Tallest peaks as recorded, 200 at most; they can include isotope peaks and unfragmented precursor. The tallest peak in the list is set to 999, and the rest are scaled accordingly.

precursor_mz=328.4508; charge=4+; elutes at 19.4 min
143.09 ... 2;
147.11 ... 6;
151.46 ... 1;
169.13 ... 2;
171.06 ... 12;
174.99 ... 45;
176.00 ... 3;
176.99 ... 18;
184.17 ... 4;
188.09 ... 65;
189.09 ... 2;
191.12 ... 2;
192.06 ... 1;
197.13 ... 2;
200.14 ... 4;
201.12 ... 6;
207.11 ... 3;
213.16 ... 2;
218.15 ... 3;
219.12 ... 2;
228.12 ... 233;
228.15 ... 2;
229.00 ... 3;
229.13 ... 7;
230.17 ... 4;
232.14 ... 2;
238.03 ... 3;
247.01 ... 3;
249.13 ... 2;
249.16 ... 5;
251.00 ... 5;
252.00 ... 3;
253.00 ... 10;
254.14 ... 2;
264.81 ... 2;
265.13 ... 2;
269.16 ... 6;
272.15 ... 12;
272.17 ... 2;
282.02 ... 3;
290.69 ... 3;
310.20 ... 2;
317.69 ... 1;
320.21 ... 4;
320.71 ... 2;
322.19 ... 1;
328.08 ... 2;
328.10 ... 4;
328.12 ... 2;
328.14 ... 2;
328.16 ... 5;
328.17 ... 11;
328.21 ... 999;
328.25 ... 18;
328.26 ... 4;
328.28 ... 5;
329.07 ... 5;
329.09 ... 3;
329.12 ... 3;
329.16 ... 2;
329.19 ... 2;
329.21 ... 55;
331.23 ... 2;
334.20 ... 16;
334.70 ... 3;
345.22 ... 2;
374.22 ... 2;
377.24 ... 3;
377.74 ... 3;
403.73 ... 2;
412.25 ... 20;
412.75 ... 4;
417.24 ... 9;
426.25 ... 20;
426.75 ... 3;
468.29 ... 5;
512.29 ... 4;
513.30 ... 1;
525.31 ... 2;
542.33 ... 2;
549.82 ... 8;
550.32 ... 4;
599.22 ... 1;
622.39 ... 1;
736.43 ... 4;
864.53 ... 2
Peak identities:
ion	m/z
y1	147.11
y2-H2O	200.14
y2-NH3	201.12
b2	213.16
y2	218.15
y3	331.23
y8++	468.29
y9++	549.82
y9++ isotope	550.32
y5	622.39
y6	736.43
y7	864.53
Top candidate: VLYAKNKYLAK [probable]
Precursor error: -1.3 ppm
Share of listed intensity explained: 3%
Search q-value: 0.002
Species: Homo sapiens

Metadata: Species of origin: Homo sapiens. The study tests how the acetonitrile concentration used to elute MHC class I ligands from C18 cartridges changes which ligands are recovered, including modified peptides and allele-specific ligands. Immunoprecipitated MHC eluates from one cell line lysate were split and eluted with 5%, 20%, 35%, 50% acetonitrile or a sequential mix. The data also support a new MHC class I ligand prediction algorithm. Conditions of this sample: strain: LP-1; material: cell line MHC class I immunopeptides; extract: 20% acetonitrile C18 elution. A protease was not used on the sample before the peptides were measured. These are HCD spectra acquired on Q Exactive.